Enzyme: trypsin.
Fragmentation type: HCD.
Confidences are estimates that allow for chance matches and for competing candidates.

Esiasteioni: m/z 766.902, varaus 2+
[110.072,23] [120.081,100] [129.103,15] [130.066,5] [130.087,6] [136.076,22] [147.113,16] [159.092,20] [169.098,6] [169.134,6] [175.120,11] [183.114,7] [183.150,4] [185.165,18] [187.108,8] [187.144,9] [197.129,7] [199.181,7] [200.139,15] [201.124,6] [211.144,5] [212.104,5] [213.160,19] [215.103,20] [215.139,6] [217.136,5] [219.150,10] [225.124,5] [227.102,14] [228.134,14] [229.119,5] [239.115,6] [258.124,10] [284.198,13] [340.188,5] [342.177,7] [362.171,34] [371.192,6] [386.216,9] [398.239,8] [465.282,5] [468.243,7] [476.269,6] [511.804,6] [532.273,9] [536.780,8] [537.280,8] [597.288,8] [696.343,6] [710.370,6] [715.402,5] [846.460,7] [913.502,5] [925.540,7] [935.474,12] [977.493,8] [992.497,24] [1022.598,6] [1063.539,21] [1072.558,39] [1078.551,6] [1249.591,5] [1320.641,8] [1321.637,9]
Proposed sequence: VIAWAGPAAFYPNR
Confidence: probable
PTMs: none; Calculated monoisotopic mass: 1531.7936 Da; Bond coverage: 8 of 13; Order taken from the database: V1-I2, P7-A9, F10-Y11, P12-N13
Marked peaks:
[110.072,23] [n/a] [120.081,100] [immonium F] [129.103,15] [n/a] [130.066,5] [n/a] [130.087,6] [n/a] [136.076,22] [immonium Y] [147.113,16] [n/a] [159.092,20] [immonium W] [169.098,6] [internal-PA] [169.134,6] [n/a] [175.120,11] [y1] [183.114,7] [n/a] [183.150,4] [n/a] [185.165,18] [a2] [187.108,8] [n/a] [187.144,9] [n/a] [197.129,7] [n/a] [199.181,7] [n/a] [200.139,15] [n/a] [201.124,6] [n/a] [211.144,5] [n/a] [212.104,5] [internal-PN] [213.160,19] [b2] [215.103,20] [n/a] [215.139,6] [n/a] [217.136,5] [n/a] [219.150,10] [n/a] [225.124,5] [n/a] [227.102,14] [n/a] [228.134,14] [n/a] [229.119,5] [n/a] [239.115,6] [n/a] [258.124,10] [internal-AW] [284.198,13] [b3] [340.188,5] [n/a] [342.177,7] [n/a] [362.171,34] [n/a] [371.192,6] [n/a] [386.216,9] [y3] [398.239,8] [n/a] [465.282,5] [n/a] [468.243,7] [y8^2] [476.269,6] [n/a] [511.804,6] [n/a] [532.273,9] [y10^2] [536.780,8] [n/a] [537.280,8] [n/a] [597.288,8] [n/a] [696.343,6] [y5] [710.370,6] [n/a] [715.402,5] [n/a] [846.460,7] [n/a] [913.502,5] [n/a] [925.540,7] [n/a] [935.474,12] [y8] [977.493,8] [n/a] [992.497,24] [y9] [1022.598,6] [n/a] [1063.539,21] [y10] [1072.558,39] [n/a] [1078.551,6] [n/a] [1249.591,5] [n/a] [1320.641,8] [y12] [1321.637,9] [y12+i]